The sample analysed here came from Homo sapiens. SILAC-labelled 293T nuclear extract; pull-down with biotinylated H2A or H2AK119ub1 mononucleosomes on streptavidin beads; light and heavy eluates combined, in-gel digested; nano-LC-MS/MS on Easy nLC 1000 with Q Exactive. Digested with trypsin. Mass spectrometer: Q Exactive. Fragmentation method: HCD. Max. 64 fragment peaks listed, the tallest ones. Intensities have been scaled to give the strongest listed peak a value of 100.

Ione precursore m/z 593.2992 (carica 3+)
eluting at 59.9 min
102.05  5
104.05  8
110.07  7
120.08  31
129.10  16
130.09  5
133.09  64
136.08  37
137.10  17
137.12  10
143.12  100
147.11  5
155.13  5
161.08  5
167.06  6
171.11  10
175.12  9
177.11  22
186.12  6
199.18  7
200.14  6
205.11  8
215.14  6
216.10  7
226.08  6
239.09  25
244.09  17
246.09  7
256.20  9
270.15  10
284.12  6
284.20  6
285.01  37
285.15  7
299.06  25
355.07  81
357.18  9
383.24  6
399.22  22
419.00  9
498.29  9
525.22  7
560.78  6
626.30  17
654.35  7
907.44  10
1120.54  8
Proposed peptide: GLNELMNVC(cam)QHVLDK(+8) [probable]
Modifications: carbamidomethylation on C9 and a heavy SILAC label on K15
Chemical formula: C68[13C]6H124N20[15N]2O24S2
Intensity explained: 29%
Protein: DNA-directed RNA polymerases I and III subunit RPAC2 (POLR1D, P0DPB6)
Residues: 99-113
Protein's organism: Homo sapiens
Observed mass: 1776.876 Da
Stretches of unproven order: G1-L2, E4-L5, N7-V8, C9-V12
Assigned peaks:
102.05  5 (immonium E)
104.05  8 (immonium M)
110.07  7 (immonium H)
120.08  31 (?)
129.10  16 (?)
130.09  5 (?)
133.09  64 (?)
136.08  37 (?)
137.10  17 (?)
137.12  10 (y1-H2O)
143.12  100 (a2)
147.11  5 (?)
155.13  5 (y1)
161.08  5 (?)
167.06  6 (?)
171.11  10 (b2)
175.12  9 (?)
177.11  22 (?)
186.12  6 (?)
199.18  7 (?)
200.14  6 (?)
205.11  8 (?)
215.14  6 (?)
216.10  7 (?)
226.08  6 (?)
239.09  25 (?)
244.09  17 (?)
246.09  7 (?)
256.20  9 (?)
270.15  10 (y2)
284.12  6 (?)
284.20  6 (?)
285.01  37 (?)
285.15  7 (b3)
299.06  25 (?)
355.07  81 (?)
357.18  9 (internal-LNE)
383.24  6 (y3)
399.22  22 (?)
419.00  9 (?)
498.29  9 (?)
525.22  7 (internal-VC(cam)QH)
560.78  6 (y9 2+)
626.30  17 (y10 2+)
654.35  7 (?)
907.44  10 (y7)
1120.54  8 (?)